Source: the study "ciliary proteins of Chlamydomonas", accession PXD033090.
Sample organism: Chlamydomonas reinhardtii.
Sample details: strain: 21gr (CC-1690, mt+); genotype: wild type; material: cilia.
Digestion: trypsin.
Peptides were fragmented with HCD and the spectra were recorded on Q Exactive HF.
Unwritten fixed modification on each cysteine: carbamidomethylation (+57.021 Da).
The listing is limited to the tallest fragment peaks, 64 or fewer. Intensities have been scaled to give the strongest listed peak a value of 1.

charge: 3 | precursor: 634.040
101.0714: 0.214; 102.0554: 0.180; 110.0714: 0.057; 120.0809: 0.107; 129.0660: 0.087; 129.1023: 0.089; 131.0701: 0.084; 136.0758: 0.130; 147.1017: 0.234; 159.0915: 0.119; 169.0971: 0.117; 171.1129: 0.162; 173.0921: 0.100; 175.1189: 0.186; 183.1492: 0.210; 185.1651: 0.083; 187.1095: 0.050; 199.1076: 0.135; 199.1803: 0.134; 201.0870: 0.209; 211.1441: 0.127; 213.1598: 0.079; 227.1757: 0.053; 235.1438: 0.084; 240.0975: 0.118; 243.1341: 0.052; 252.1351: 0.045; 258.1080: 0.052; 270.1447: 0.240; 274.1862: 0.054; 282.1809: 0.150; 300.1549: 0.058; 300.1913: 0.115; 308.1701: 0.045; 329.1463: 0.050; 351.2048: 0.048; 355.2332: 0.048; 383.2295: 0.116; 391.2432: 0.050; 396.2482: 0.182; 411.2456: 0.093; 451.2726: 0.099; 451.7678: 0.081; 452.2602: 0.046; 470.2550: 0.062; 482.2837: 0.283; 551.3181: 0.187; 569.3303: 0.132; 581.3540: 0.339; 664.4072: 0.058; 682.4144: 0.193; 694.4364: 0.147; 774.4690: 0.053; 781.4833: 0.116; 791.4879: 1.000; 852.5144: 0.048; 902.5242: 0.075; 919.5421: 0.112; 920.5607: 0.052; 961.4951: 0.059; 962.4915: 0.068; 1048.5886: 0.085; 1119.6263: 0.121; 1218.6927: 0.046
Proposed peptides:
1) TPALSVIVAEQPLVAHVR | 0.98
PTMs: none; Calculated mass: 1899.0942 Da; Intensity explained: 79%; Cleavages seen: 15 of 17; Protein: Uncharacterized protein (CHLRE_04g215250v5, A0A2K3DTS5); Species: Chlamydomonas reinhardtii
Ion assignments:
101.0714: 0.214 Q immonium; 102.0554: 0.180 E immonium; 110.0714: 0.057 H immonium; 120.0809: 0.107 none; 129.0660: 0.087 none; 129.1023: 0.089 none; 131.0701: 0.084 none; 136.0758: 0.130 none; 147.1017: 0.234 none; 159.0915: 0.119 none; 169.0971: 0.117 internal PA; 171.1129: 0.162 a2; 173.0921: 0.100 internal AE-CO; 175.1189: 0.186 y1; 183.1492: 0.210 internal PL-CO; 185.1651: 0.083 internal VI-CO; 187.1095: 0.050 internal SV; 199.1076: 0.135 b2; 199.1803: 0.134 none; 201.0870: 0.209 internal AE; 211.1441: 0.127 internal PL; 213.1598: 0.079 internal VI; 227.1757: 0.053 none; 235.1438: 0.084 none; 240.0975: 0.118 internal EQ-H2O; 243.1341: 0.052 none; 252.1351: 0.045 b3-H2O; 258.1080: 0.052 internal EQ; 270.1447: 0.240 b3; 274.1862: 0.054 y2; 282.1809: 0.150 internal PAL; 300.1549: 0.058 internal VAE; 300.1913: 0.115 internal LSV; 308.1701: 0.045 internal VAH; 329.1463: 0.050 internal AEQ; 351.2048: 0.048 none; 355.2332: 0.048 a4; 383.2295: 0.116 b4; 391.2432: 0.050 none; 396.2482: 0.182 y7^2+; 411.2456: 0.093 y3; 451.2726: 0.099 none; 451.7678: 0.081 y8-NH3^2+; 452.2602: 0.046 none; 470.2550: 0.062 none; 482.2837: 0.283 y4; 551.3181: 0.187 b6-H2O; 569.3303: 0.132 b6; 581.3540: 0.339 y5; 664.4072: 0.058 b7-H2O; 682.4144: 0.193 b7; 694.4364: 0.147 y6; 774.4690: 0.053 y7-NH3; 781.4833: 0.116 b8; 791.4879: 1.000 y7; 852.5144: 0.048 b9; 902.5242: 0.075 y8-NH3; 919.5421: 0.112 y8; 920.5607: 0.052 none; 961.4951: 0.059 none; 962.4915: 0.068 none; 1048.5886: 0.085 y9; 1119.6263: 0.121 y10; 1218.6927: 0.046 y11